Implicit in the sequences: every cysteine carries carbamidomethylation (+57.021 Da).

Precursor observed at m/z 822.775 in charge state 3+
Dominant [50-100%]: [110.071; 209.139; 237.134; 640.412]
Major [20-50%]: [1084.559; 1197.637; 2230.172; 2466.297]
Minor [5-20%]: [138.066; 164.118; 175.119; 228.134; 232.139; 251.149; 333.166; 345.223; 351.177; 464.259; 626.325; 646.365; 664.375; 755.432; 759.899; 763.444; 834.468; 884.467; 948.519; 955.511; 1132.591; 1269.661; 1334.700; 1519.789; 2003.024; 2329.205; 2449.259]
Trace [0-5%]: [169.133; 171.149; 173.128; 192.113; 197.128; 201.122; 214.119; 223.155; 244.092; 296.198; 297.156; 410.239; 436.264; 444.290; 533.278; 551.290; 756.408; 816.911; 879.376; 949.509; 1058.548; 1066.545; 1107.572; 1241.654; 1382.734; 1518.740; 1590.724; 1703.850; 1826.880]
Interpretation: HVNLSLVANPSHLEAEDPVVLGR
Estimated confidence: 0.99
Mods: none | Chemical formula: C108H176N32O34 | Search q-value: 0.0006 | From protein: 2-oxoglutarate dehydrogenase, mitochondrial (DASC09_060480, A0AAV5QVJ2) | Observed mass: 2465.303 Da
Ions assigned: y1 +R at 175.119, y2 +G at 232.139, y3 +L at 345.223, y4 +V at 444.290, y6 +PV at 640.412, y7 +D at 755.432, y8 +E at 884.467, y9 +A at 955.511, y10 +E at 1084.559, y11 +L at 1197.637, y12 +H at 1334.700, y14(2+) +PS at 759.899, y15(2+) +N at 816.911, y16 +A at 1703.850, y19 +SLV at 2003.024, y20(2+) +L at 1058.548, y21 +N at 2230.172, y22 +V at 2329.205, b2 +HV at 237.134, b3 +N at 351.177, b4 +L at 464.259, b5 +S at 551.290, b6 +L at 664.375, b7 +V at 763.444, b8 +A at 834.468, b9 +N at 948.519, b11 +PS at 1132.591, b12 +H at 1269.661, b13 +L at 1382.734, b14(2+) +E at 756.408, b17 +AED at 1826.880, y10-18 at 1066.545, y18-18(2+) at 949.509, b3-18 at 333.166, b5-18 at 533.278, b6-18 at 646.365, b12-18(2+) at 626.325, a2 at 209.139, a4 at 436.264, parent at 2466.297, int PV-28 at 169.133, int LS-28 at 173.128, int PV at 197.128, int LS at 201.122, int VN at 214.119, int HL-28 at 223.155, int NL at 228.134, int HL at 251.149, int PVV at 296.198, imm(H) at 110.071

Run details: Protease for the digest: trypsin. What were the spectra measured on? Q Exactive. Fragment peaks have been charge-reduced to 1+ wherever their charge could be determined.